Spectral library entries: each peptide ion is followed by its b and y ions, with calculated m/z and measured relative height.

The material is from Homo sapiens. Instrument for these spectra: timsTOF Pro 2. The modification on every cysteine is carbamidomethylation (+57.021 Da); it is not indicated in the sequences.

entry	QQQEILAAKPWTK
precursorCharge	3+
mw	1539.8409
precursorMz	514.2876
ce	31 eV
531.29/1.00 [y4]
554.31/0.51 [b10++]
642.87/0.96 [y11++]
659.39/0.43 [y5]
706.90/0.06 [y12++]
730.42/0.47 [y6]
801.46/0.53 [y7]
END

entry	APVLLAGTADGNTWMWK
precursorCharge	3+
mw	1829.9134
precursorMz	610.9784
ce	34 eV
268.17/1.00 [b3]
333.19/0.41 [y2]
381.25/0.50 [b4]
464.23/0.40 [y3]
494.33/0.64 [b5]
565.37/0.65 [b6]
605.27/0.38 [y10++]
622.39/0.37 [b7]
723.44/0.50 [b8]
751.36/0.55 [y5]
794.48/0.43 [b9]
865.40/0.60 [y6]
922.42/0.49 [y7]
966.53/0.57 [b11]
1037.45/0.23 [y8]
1108.49/0.58 [y9]
1209.54/0.16 [y10]
END

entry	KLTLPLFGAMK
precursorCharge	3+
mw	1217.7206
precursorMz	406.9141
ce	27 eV
406.21/0.93 [y4]
456.32/1.00 [b4]
553.28/0.88 [y5]
553.37/0.32 [b5]
666.36/0.79 [y6]
666.45/0.77 [b6]
763.42/0.38 [y7]
END

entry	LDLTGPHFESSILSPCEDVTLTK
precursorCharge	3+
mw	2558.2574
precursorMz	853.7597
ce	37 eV
342.20/0.24 [b3]
361.24/0.33 [y3]
443.25/0.25 [b4]
531.76/1.00 [y9++]
549.27/0.29 [b10++]
561.36/0.23 [y5]
575.28/0.36 [y10++]
592.78/0.31 [b11++]
597.32/0.19 [b6]
631.82/0.24 [y11++]
649.32/0.33 [b12++]
676.39/0.22 [y6]
705.87/0.64 [b13++]
749.38/0.27 [b14++]
775.39/0.35 [y14++]
797.91/0.03 [b15++]
805.43/0.27 [y7]
881.45/0.16 [b8]
942.45/0.12 [b17++]
965.46/0.23 [y8]
1030.50/0.25 [y18++]
1059.01/0.28 [y19++]
1062.51/0.45 [y9]
1097.53/0.21 [b10]
1109.54/0.20 [y20++]
1149.55/0.21 [y10]
1156.56/0.19 [b21++]
1184.56/0.11 [b11]
1223.59/0.21 [y22++]
1297.64/0.21 [b12]
1410.73/0.06 [b13]
1497.76/0.13 [b14]
END